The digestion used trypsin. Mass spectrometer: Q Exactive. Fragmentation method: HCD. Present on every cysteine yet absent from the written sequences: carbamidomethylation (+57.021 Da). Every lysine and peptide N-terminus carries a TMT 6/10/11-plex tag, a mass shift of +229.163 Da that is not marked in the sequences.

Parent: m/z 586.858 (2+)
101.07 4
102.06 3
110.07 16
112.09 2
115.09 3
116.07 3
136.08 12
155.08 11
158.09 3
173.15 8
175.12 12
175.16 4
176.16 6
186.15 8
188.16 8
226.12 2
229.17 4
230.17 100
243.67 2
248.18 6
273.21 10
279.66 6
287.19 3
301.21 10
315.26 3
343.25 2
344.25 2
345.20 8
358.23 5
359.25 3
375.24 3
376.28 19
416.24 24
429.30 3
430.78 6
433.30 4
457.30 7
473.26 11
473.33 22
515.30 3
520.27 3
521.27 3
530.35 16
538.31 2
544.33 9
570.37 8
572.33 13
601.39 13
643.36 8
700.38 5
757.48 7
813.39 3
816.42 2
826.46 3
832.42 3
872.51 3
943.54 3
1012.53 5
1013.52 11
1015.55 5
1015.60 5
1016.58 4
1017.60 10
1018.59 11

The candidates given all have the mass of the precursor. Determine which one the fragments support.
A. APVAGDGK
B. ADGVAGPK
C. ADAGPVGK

Answer: B, ADGVAGPK. A count of matched b and y ions gives 4 for A, 12 for B and 6 for C.

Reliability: 0.99
Fragment ions: 226.12: internal-AGP | 230.17: whole tag | 273.21: a_1 | 301.21: b_1 | 359.25: y_1-NH3 | 376.28: y_1 | 416.24: b_2 | 473.26: b_3 | 473.33: y_2 | 530.35: y_3 | 544.33: a_4 | 572.33: b_4 | 601.39: y_4 | 643.36: b_5 | 700.38: b_6 | 757.48: y_6 | 872.51: y_7